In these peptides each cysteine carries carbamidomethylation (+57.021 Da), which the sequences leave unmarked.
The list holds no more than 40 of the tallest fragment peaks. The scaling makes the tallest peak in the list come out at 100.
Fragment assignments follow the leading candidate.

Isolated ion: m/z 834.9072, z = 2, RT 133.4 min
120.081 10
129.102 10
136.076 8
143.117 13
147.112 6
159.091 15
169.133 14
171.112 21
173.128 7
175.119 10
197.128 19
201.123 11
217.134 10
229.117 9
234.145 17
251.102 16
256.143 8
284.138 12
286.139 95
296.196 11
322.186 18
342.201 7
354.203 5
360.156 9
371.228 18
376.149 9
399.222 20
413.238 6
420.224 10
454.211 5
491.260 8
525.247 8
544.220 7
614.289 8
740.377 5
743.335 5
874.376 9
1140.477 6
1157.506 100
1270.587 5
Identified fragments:
* 120.081 = Imm-F
* 136.076 = Imm-Y
* 143.117 = a2+
* 159.091 = Imm-W
* 171.112 = b2+
* 175.119 = y1+
* 201.123 = int. DL-CO
* 229.117 = int. DL
* 256.143 = int. PW-CO
* 284.138 = int. PW
* 286.139 = b3+
* 322.186 = y2+
* 342.201 = int. DLI
* 371.228 = a4+
* 399.222 = b4+
* 544.220 = int. PWME
* 614.289 = y4+
* 743.335 = y5+
* 874.376 = y6+
* 1140.477 = y8-NH3+
* 1157.506 = y8+
* 1270.587 = y9+
Plausible peptides:
- AVDLIPWMEYEFR | 0.99
Molecular formula: C79H113N17O21S | Theoretical neutral mass: 1667.8018 Da | Precursor error: -1.1 ppm | Share of listed intensity explained: 70% | Protein match: Contactin-1 (CNTN1, A0ABI7YJX7) | Observed mass: 1667.800 Da | Residues the ladder does not order: A1-V2, P6-W7, Y10-E11

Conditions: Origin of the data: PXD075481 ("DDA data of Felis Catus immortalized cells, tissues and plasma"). The sample material stems from Felis catus. Experimental condition: material: brain tissue; health: healthy. Digested with trypsin. For these measurements the instrument was Q Exactive HF and fragmentation was done by HCD.